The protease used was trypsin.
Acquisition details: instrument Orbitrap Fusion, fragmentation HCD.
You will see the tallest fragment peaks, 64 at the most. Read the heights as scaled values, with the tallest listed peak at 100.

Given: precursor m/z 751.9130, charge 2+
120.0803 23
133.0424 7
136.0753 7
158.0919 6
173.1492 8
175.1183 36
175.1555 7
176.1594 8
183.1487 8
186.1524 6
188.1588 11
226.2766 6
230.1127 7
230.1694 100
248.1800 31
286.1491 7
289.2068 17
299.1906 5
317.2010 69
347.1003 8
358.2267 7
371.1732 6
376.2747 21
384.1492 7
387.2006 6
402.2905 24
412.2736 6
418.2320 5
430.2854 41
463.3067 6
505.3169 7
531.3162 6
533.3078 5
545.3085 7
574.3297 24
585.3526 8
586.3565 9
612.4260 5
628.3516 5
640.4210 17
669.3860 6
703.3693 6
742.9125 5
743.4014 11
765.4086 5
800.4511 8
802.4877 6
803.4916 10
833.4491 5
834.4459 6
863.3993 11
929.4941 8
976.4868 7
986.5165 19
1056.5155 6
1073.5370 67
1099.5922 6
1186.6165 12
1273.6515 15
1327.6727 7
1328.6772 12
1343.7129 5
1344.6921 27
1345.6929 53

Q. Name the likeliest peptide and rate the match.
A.
- [TMT6plex]-SLPIC[Carbamidomethyl]EGLTQR (confidence 0.99)

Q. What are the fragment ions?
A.
133.0424 → imm(C(cam))
158.0919 → y1-NH3+
175.1183 → y1+
230.1127 → internal-TQ
230.1694 → cleaved tag
286.1491 → y2-NH3+
289.2068 → a1+
317.2010 → b1+
347.1003 → internal-C[Carbamidomethyl]EG
371.1732 → internal-PIC[Carbamidomethyl]
387.2006 → y3-NH3+
402.2905 → a2+
412.2736 → b2-H2O+
430.2854 → b2+
574.3297 → y5+
612.4260 → a4+
640.4210 → b4+
703.3693 → y6+
742.9125 → prec-H2O++
743.4014 → prec-NH3++
800.4511 → b5+
863.3993 → y7+
929.4941 → b6+
976.4868 → y8+
986.5165 → b7+
1056.5155 → y9-NH3+
1073.5370 → y9+
1099.5922 → b8+
1186.6165 → y10+

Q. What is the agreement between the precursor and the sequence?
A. Expected m/z 751.9136; deviation -0.7 ppm.

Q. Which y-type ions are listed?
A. y1, y5, y6, y7, y8, y9 and y10.

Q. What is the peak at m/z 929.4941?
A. That's b6+ at m/z 929.4941, in other words the first 6 residues (SLPICE), charge 1+.